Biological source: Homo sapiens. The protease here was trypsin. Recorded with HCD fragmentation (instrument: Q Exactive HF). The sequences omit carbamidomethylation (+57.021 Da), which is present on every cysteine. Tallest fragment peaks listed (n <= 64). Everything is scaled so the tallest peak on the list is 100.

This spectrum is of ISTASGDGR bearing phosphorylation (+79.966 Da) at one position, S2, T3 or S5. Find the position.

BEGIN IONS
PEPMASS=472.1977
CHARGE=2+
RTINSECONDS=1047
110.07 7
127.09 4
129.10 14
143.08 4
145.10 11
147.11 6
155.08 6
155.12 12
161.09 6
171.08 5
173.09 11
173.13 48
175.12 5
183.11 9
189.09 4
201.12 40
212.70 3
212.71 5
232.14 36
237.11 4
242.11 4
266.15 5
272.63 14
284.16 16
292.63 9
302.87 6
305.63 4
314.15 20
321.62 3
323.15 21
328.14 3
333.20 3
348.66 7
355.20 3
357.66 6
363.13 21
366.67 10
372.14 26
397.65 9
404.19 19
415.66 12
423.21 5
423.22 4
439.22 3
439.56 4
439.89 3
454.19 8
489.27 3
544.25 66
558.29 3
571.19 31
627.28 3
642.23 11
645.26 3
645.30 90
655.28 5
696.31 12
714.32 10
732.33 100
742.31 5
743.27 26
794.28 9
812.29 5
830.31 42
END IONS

Placement on S5 fits y6++ at 321.62, y5 at 571.19 and y6 at 642.23; placement on T3 does not. b2 at 201.12, y5 at 571.19 and y7 at 743.27: consistent with S5, not with S2. The site of modification is S5; the peptide is ISTAS[+79.9663]GDGR.

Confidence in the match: confident, 99%
Peak labels:
145.10	int. TA-CO
155.08	int. TA-H2O
161.09	int. ST-CO
171.08	int. ST-H2O
173.09	int. TA
173.13	a2
175.12	y1
183.11	b2-H2O
189.09	int. ST
201.12	b2
232.14	y2
237.11	y5-H3PO4++
272.63	y6-H3PO4++
284.16	b3-H2O
321.62	y6++
323.15	y7-H3PO4++
355.20	b4-H2O
363.13	y7-H2O++
366.67	y8-H3PO4++
372.14	y7++
404.19	y4
415.66	y8++
423.21	precursor-H3PO4++
544.25	y6-H3PO4
571.19	y5
642.23	y6
645.30	y7-H3PO4
732.33	y8-H3PO4
743.27	y7
812.29	y8-H2O
830.31	y8